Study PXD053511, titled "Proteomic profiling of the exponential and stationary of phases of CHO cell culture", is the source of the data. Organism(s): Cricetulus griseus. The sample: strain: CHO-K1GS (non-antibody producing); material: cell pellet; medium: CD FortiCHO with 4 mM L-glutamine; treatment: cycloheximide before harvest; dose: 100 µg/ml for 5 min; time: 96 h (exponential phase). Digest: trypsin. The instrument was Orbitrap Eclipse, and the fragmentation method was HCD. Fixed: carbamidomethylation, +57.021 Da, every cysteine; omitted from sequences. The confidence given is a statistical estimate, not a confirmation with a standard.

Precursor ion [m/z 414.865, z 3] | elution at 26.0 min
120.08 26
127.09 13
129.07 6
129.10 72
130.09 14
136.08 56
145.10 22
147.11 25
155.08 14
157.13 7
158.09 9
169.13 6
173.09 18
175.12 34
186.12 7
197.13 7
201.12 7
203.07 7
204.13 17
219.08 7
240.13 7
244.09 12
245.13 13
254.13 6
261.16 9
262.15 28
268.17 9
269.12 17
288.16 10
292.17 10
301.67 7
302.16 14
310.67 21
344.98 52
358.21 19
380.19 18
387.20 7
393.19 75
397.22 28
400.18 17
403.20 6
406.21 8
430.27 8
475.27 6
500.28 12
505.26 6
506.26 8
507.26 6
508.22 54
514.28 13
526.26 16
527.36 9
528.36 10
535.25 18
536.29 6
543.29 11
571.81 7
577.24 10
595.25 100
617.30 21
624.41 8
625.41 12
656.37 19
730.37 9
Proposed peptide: YKNELSDMSR (prob. 0.99)
PTMs: none | Chemical formula: C51H83N15O19S | Calculated monoisotopic mass: 1241.5710 Da | Share of listed intensity explained: 37% | Bonds covered: 8 of 9 | Precursor neutral mass: 1241.573 Da
Explained peaks:
120.08 26 unassigned
127.09 13 unassigned
129.07 6 unassigned
129.10 72 unassigned
130.09 14 unassigned
136.08 56 imm(Y)
145.10 22 unassigned
147.11 25 unassigned
155.08 14 unassigned
157.13 7 unassigned
158.09 9 y1-NH3
169.13 6 unassigned
173.09 18 unassigned
175.12 34 y1
186.12 7 unassigned
197.13 7 unassigned
201.12 7 unassigned
203.07 7 unassigned
204.13 17 unassigned
219.08 7 unassigned
240.13 7 unassigned
244.09 12 unassigned
245.13 13 y2-NH3
254.13 6 unassigned
261.16 9 unassigned
262.15 28 y2
268.17 9 unassigned
269.12 17 unassigned
288.16 10 unassigned
292.17 10 b2
301.67 7 unassigned
302.16 14 unassigned
310.67 21 unassigned
344.98 52 unassigned
358.21 19 unassigned
380.19 18 unassigned
387.20 7 unassigned
393.19 75 y3
397.22 28 unassigned
400.18 17 unassigned
403.20 6 unassigned
406.21 8 b3
430.27 8 unassigned
475.27 6 unassigned
500.28 12 unassigned
505.26 6 unassigned
506.26 8 unassigned
507.26 6 unassigned
508.22 54 y4
514.28 13 unassigned
526.26 16 unassigned
527.36 9 unassigned
528.36 10 unassigned
535.25 18 b4
536.29 6 unassigned
543.29 11 unassigned
571.81 7 unassigned
577.24 10 y5-H2O
595.25 100 y5
617.30 21 unassigned
624.41 8 unassigned
625.41 12 unassigned
656.37 19 unassigned
730.37 9 unassigned